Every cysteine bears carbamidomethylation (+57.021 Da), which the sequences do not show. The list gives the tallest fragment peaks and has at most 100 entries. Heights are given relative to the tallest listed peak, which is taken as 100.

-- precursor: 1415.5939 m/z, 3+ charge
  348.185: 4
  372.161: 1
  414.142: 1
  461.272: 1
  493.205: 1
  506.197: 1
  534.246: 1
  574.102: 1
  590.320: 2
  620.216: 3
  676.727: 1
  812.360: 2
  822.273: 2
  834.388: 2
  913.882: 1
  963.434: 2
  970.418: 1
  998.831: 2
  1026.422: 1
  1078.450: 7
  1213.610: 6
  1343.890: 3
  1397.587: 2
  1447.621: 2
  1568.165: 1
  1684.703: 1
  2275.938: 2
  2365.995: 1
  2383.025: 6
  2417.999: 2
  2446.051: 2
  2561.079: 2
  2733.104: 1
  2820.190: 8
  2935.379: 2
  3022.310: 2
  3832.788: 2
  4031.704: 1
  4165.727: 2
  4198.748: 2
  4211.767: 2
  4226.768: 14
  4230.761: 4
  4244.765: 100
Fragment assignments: y3 +NSK = 348.185; y4 +L = 461.272; y5 +E = 590.320; y7 +DE = 834.388; y8 +E = 963.434; y9 +D = 1078.450; y15 = 1684.703; y22 = 2383.025; y27^2 = 1447.621; y38^3 = 1343.890; b6 = 620.216; b8 +SD = 822.273; b22 = 2275.938; b24 +GL = 2446.051; b25 +D = 2561.079; b27 +GD = 2733.104; y22-NH3 = 2365.995; y29-NH3^2 = 1568.165; prec = 4244.765
Peptide call: SQSSDDSDATVEEHISSSPQSTGLDGDTTTMDEDEELNSK
P(correct): 0.90
Mods: none; Chemical formula: C166H262N46O82S; Explained intensity: 69%; Cleavages seen: 15 of 39; Observed mass: 4243.760 Da

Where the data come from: Sampled organism(s): Saccharomyces cerevisiae. Experimental condition: genotype: wild type. Digestion was done with trypsin.